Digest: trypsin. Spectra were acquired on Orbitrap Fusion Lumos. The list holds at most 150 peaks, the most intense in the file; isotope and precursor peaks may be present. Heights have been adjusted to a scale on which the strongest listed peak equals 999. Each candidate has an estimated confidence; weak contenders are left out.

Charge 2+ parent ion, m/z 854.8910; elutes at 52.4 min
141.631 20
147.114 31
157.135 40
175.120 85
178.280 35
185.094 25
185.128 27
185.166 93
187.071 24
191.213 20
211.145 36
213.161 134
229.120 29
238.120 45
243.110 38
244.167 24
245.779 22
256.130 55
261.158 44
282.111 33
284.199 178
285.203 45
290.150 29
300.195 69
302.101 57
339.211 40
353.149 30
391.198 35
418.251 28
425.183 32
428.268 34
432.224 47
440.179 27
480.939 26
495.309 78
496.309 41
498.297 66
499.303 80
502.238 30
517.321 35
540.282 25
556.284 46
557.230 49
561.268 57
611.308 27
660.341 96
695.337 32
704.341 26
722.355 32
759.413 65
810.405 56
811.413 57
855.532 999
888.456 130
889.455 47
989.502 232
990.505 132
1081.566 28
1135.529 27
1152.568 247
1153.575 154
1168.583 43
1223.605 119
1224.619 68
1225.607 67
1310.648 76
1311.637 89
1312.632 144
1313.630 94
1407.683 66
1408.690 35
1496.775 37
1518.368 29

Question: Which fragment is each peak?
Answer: 175.120 [y1]; 187.071 [b2]; 238.120 [internal PSA-H2O]; 256.130 [internal PSA]; 290.150 [y2]; 302.101 [b3]; 432.224 [y4]; 557.230 [b6]; 561.268 [y5]; 660.341 [y6]; 695.337 [y13-H2O++]; 704.341 [y13++]; 759.413 [y7]; 888.456 [y8]; 889.455 [y8 iso1]; 989.502 [y9]; 990.505 [y9 iso1]; 1135.529 [y10-NH3]; 1152.568 [y10]; 1153.575 [y10 iso1]; 1223.605 [y11]; 1224.619 [y11 iso1]; 1310.648 [y12]; 1407.683 [y13]; 1408.690 [y13 iso1]

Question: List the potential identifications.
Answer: ADDPSAYTEVVEAAN[+0.9840]R 99%